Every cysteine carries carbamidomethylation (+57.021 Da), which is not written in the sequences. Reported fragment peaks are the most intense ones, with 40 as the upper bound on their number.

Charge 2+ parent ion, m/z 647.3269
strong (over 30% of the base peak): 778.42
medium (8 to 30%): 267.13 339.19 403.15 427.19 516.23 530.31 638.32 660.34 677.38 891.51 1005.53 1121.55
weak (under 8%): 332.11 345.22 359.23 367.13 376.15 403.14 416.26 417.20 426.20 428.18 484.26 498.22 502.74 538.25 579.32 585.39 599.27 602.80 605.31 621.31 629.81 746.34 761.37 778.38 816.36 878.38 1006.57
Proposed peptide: ATDN(deam)LTFNAGLR
How sure: good
Molecular formula: C55H88N16O20; Calculated mass: 1292.6361 Da; Matched intensity: 64%; Protein match: Outer membrane receptor proteins, mostly Fe transport (SAMN05444388_101690, A0A1M5H4G5); Position in protein: 568-579; Taxon: Flavobacterium johnsoniae; Observed mass: 1292.639 Da; Residues whose order the peaks leave open: A1-T2, D3-N4, G10-R12
Annotation: {"339.19": "y6(2+)", "345.22": "y3", "403.14": "b4", "416.26": "y4", "498.22": "b5-18", "516.23": "b5", "530.31": "y5", "599.27": "b6-18", "602.80": "y11-18(2+)", "638.32": "prec-18(2+)", "660.34": "y6-17", "677.38": "y6", "746.34": "b7-18", "778.42": "y7", "878.38": "b8", "891.51": "y8", "1121.55": "y10"}

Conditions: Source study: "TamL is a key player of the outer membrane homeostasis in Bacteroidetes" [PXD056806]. In terms of species, the sample is from Flavobacterium johnsoniae. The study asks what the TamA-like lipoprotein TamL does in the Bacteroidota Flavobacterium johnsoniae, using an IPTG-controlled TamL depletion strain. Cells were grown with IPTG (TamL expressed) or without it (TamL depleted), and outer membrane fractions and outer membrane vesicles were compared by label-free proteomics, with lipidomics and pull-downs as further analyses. Sample details: medium: CYE medium. The proteins were cleaved with trypsin. These spectra were measured on timsTOF Pro.